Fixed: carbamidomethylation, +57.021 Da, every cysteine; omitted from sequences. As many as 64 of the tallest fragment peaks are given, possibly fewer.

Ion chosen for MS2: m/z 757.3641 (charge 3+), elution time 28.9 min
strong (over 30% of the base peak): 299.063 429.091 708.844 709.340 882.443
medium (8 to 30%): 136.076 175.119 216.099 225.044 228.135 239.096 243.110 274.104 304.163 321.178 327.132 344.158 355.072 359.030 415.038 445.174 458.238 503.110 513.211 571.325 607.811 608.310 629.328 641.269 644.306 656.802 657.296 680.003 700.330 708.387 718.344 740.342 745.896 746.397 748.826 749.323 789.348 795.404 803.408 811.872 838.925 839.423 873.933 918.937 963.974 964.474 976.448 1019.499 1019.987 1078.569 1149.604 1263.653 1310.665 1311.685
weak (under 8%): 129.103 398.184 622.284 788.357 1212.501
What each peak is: 321.178 (y3+) | 458.238 (y4+) | 571.325 (y5+) | 708.387 (y6+) | 1078.569 (y9+) | 1149.604 (y10+) | 1263.653 (y11+) | 745.896 (y13++) | 803.408 (y14++) | 838.925 (y15++) | 882.443 (y16++) | 963.974 (y17++) | 216.099 (b2+) | 344.158 (b3+) | 129.103 (y1-H2O+) | 873.933 (y16-NH3++) | 1019.499 (y18-NH3++) | 327.132 (b3-NH3+) | 274.104 (int SAD) | 136.076 (imm(Y)) | 746.397 (y13++ iso1) | 839.423 (y15++ iso1) | 964.474 (y17++ iso1)
First choice: TNQYSADVQNALEQHLHSSK
Reliability: high
Also possible: none in contention
PTMs: none
Monoisotopic mass: 2269.0723 Da
Bond coverage: 13 of 19
From protein: Histone-lysine N-methyltransferase SETD5 (SETD5, Q9C0A6)
Taxon: Homo sapiens
Neutral mass: 2269.070 Da
Peptide ends: one end was not made by the enzyme

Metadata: Sample organism: Homo sapiens. Recorded for this sample: strain: HEK293T; material: cells, anti-FLAG immunoprecipitate (SETD5 gel band); genotype: Flag-SETD5 and OGT overexpression; treatment: Thiamet-G (OGA inhibitor); extract: anti-FLAG immunoprecipitation, in-gel tryptic digest. The proteins were cleaved with trypsin. How were the spectra acquired? On Orbitrap Fusion Lumos, using HCD.